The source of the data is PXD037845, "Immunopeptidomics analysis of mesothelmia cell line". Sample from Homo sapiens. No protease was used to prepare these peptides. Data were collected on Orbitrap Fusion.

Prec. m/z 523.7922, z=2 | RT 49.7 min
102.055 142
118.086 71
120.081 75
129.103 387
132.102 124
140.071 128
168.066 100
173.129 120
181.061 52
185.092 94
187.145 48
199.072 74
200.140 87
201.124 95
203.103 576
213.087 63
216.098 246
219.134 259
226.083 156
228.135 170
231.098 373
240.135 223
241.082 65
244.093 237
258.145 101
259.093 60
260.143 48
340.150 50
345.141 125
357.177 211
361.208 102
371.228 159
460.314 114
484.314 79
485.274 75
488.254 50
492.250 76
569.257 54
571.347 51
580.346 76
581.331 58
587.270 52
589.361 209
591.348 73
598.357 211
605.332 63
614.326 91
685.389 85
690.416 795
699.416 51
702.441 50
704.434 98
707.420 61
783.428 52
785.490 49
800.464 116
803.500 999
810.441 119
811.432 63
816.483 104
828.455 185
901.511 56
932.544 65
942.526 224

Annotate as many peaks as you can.
132.102 (y1), 219.134 (y2), 460.314 (y4), 589.361 (y5), 702.441 (y6), 816.483 (y7), 231.098 (b2), 345.141 (b3), 587.270 (b5), 828.455 (b7), 201.124 (y2-H2O), 571.347 (y5-H2O), 213.087 (b2-H2O), 569.257 (b5-H2O), 810.441 (b7-H2O), 203.103 (a2), 357.177 (ENL internal), 371.228 (LEK internal), 484.314 (LEKI internal), 485.274 (NLEK internal), 102.055 (immonium E)

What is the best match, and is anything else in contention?
TENLEKISI
Certainty: 99%

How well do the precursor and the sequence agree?
The calculated value is m/z 523.7900, and the resulting error is +4.1 ppm.

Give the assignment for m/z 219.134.
m/z 219.134 = y2; the last 2 residues (SI), charge 1+.

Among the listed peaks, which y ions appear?
y1, y2, y4, y5, y6 and y7.